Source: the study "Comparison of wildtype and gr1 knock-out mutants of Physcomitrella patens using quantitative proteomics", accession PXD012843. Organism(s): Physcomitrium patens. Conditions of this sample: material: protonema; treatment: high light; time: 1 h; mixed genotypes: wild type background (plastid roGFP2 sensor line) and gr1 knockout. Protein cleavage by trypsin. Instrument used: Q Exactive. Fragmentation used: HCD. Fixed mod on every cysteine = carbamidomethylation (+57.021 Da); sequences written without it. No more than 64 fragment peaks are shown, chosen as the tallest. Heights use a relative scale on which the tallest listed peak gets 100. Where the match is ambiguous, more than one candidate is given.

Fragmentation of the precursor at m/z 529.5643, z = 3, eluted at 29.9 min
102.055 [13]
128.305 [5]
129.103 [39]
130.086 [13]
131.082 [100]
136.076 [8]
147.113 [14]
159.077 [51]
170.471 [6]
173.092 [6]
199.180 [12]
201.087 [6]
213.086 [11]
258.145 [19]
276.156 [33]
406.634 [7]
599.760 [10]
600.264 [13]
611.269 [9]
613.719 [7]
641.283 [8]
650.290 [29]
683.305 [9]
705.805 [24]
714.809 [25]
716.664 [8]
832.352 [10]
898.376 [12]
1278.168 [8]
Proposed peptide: SAETGDKTDAGYDEK
Confidence: 99%
Modified residues: none
Calculated mass: 1585.6744 Da
Backbone bonds with an ion: 7 of 14
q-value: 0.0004
Protein: Uncharacterized protein (LOC112293625, A9SIC8)
Residues: 332-346
Species: Physcomitrium patens
Precursor neutral mass: 1585.671 Da
Order not fixed by the main ion series: S1-A2, G5-K7, T8-A10, G11-D13
Ion assignments: y1 = 147.113; y2 = 276.156; y5 = 611.269; y8 = 898.376; y11++ = 599.760; y12++ = 650.290; y13++ = 714.809; b2 = 159.077; y1-H2O = 129.103; y1-NH3 = 130.086; y2-H2O = 258.145; y12-H2O++ = 641.283; y13-H2O++ = 705.805; a2 = 131.082; int AE-CO = 173.092; int AE = 201.087; imm E = 102.055; imm Y = 136.076; y11++ M+1 = 600.264